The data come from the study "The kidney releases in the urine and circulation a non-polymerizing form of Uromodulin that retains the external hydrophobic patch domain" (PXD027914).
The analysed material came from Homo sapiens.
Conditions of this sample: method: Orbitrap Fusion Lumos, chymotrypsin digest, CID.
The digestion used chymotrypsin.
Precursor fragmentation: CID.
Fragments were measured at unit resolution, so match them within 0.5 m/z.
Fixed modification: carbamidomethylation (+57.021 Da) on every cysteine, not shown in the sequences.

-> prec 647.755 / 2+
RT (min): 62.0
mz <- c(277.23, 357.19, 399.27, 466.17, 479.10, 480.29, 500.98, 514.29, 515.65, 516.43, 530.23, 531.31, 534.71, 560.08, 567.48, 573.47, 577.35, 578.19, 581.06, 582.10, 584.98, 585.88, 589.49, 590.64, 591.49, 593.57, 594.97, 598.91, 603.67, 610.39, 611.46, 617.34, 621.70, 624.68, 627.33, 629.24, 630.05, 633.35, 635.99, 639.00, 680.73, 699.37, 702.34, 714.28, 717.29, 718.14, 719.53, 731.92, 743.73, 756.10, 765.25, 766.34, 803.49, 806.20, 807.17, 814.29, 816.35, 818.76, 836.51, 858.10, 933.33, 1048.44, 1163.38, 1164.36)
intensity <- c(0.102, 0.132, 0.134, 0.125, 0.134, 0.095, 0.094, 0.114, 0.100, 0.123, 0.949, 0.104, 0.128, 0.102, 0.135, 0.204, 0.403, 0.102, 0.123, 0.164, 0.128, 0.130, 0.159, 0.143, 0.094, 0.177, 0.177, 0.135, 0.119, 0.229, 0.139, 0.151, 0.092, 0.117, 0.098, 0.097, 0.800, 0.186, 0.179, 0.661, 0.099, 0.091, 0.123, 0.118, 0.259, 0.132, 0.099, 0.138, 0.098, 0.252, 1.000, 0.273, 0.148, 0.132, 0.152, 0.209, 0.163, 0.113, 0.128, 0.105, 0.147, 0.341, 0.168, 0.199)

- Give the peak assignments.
  479.10  b4
530.23  y5
531.31  y5 M+1
639.00  precursor-H2O²⁺
702.34  y7
765.25  b7
766.34  b7 M+1
816.35  y8
933.33  b9
1048.44  b10
1163.38  b11

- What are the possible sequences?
  CGNFNGDPADDL
Est. probability: 99%

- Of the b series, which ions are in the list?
  b4, b7, b9, b10 and b11.

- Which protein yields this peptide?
  IgGFc-binding protein (FCGBP, Q9Y6R7), residues 1003 to 1014.